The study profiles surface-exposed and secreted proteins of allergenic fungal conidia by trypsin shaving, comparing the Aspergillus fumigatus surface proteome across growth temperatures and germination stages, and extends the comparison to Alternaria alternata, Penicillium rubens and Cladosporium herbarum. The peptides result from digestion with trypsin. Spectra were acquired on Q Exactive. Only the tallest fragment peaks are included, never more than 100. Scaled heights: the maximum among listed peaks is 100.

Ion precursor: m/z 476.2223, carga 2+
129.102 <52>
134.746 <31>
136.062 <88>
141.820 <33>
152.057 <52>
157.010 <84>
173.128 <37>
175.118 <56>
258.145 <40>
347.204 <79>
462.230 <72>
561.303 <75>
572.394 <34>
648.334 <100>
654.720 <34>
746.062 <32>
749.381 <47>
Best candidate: DSTSVDTAR
Certainty: secure
Mass error: -0.5 ppm; Bonds covered: 6 of 8; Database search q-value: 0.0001; Protein: Exo-beta-1,3-glucanase, putative (AFUA_3G07520, Q4WWY2); Location: 226-234; Measured neutral mass: 950.430 Da; Termini: one end was not made by the enzyme
Peak identities:
y1 +R 175.118
y3 +TA 347.204
y4 +D 462.230
y5 +V 561.303
y6 +S 648.334
y7 +T 749.381